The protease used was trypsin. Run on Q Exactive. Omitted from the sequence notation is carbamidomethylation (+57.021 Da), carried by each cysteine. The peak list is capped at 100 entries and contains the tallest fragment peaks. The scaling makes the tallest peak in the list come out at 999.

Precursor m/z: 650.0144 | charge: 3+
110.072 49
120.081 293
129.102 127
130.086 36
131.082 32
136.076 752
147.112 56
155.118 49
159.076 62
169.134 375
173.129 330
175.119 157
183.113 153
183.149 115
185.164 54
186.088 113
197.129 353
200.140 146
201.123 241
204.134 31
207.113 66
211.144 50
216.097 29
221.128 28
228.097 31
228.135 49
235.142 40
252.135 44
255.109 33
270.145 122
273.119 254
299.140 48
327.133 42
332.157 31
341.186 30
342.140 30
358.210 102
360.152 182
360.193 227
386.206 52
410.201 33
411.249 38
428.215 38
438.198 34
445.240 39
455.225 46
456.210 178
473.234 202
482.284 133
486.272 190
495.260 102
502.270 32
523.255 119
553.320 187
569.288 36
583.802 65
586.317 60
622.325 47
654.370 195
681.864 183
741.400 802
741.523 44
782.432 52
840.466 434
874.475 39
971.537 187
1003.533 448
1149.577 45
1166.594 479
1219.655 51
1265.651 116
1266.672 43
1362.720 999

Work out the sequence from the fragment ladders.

The neutral mass of the precursor (m/z 650.0144, 3+) is 1947.021 Da.

In the y series, reading runs from the C-terminus and begins at water plus a proton (19.018):
y1 175.119: +156.101 = R
y3 411.249: +236.130 = possibly H + V (order not shown)
y4 482.284: +71.035 = A
y5 553.320: +71.036 = A
y6 654.370: +101.050 = T
y7 741.400: +87.030 = S
y8 840.466: +99.066 = V
y9 1003.533: +163.067 = Y
y10 1166.594: +163.061 = Y
y11 1265.651: +99.057 = V
y12 1362.720: +97.069 = P
Last y -> MH+ (whole peptide): 585.31 = unidentified residues

b series, read from the N-terminus, beginning at a proton (1.007):
b2 201.123: +200.116 = possibly L/I + S, or T + V (order not shown)
b? 473.234: +272.111 = unidentified residues
b? 586.317: +113.083 = L/I
b? 782.432: +196.115 = possibly P + V (order not shown)

Combined: (200.116 Da)(272.111 Da)LPVYYVSTAA(236.130 Da)R. These steps give only the mass of each gap. L stands for leucine or isoleucine, which have the same mass.

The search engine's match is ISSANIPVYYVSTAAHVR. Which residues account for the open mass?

200.116: IS, 200.116 by calculation
272.111: SAN, 272.112 by calculation
236.130: HV, 236.127 by calculation
The peptide's calculated mass is 1947.021 Da.

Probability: 99%
Fragment annotation: {"1362.720": "y12", "741.400": "y7", "136.076": "Y immonium", "1166.594": "y10", "1003.533": "y9", "840.466": "y8", "169.134": "int. PV-CO", "197.129": "int. PV", "173.129": "a2", "273.119": "int. SAN", "201.123": "b2", "360.193": "int. PVY", "473.234": "b5", "654.370": "y6", "553.320": "y5", "681.864": "y12^2", "360.152": "int. SSAN", "456.210": "b5-NH3", "175.119": "y1", "183.113": "b2-H2O", "200.140": "int. NI-CO", "482.284": "y4", "270.145": "b3-H2O", "523.255": "int. PVYY", "1265.651": "y11", "183.149": "int. IP-CO", "186.088": "int. AN", "583.802": "y10^2", "159.076": "int. SA", "586.317": "b6", "782.432": "b8", "386.206": "int. SANI", "211.144": "int. IP", "228.135": "int. NI", "110.072": "H immonium", "299.140": "int. YY-CO", "622.325": "int. PVYYV", "455.225": "b5-H2O", "1149.577": "y10-NH3", "327.133": "int. YY", "874.475": "y16^2", "445.240": "a5", "411.249": "y3", "569.288": "b6-NH3", "255.109": "int. SAN-H2O", "502.270": "y9^2", "131.082": "int. SA-CO", "341.186": "b4-H2O"}